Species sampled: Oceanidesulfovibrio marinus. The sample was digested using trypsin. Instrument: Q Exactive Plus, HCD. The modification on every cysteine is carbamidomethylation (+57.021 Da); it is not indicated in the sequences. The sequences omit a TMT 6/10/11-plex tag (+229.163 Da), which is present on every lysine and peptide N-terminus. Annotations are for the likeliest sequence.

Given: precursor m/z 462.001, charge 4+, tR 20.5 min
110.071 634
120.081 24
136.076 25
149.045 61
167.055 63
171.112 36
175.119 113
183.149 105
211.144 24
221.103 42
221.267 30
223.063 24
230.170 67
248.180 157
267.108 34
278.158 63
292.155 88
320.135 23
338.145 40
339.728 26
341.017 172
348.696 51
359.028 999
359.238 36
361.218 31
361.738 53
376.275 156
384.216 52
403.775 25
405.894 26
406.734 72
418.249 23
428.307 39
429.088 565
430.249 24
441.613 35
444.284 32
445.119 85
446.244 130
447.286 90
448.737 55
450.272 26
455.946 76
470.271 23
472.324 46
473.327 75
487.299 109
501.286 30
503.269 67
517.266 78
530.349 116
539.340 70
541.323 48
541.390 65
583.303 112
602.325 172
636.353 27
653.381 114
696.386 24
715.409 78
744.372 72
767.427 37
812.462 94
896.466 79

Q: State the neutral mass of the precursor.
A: M = (m/z − 1.00728) × 4 = 1843.975 Da.

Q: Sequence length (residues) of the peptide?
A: 14 residues long.

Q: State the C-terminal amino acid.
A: R (arginine).

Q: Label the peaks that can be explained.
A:
- 175.119: y1
- 359.238: y3
- 487.299: y4
- 602.325: y5
- 715.409: y6
- 812.462: y7
- 406.734: y7 2+
- 446.244: b2
- 583.303: b3
- 292.155: b3 2+
- 696.386: b4
- 348.696: b4 2+
- 767.427: b5
- 384.216: b5 2+
- 896.466: b6
- 448.737: b6 2+
- 517.266: b7 2+
- 470.271: y4-NH3
- 418.249: a2
- 320.135: int AEH-H2O
- 338.145: int AEH
- 110.071: imm. H
- 230.170: cleaved tag

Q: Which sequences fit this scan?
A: SEHLAEHPLDQALR (prob. 0.99)

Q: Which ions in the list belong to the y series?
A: y1, y3, y4, y5, y6 and y7.

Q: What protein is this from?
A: MobA-like NTP transferase domain-containing protein (E8L03_15685, A0ABX6NL05), residues 310 to 323 (other genes whose proteins hold it: 1).

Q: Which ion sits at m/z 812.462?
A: m/z 812.462 is due to y7, that is, the last 7 residues (PLDQALR), charge 1+.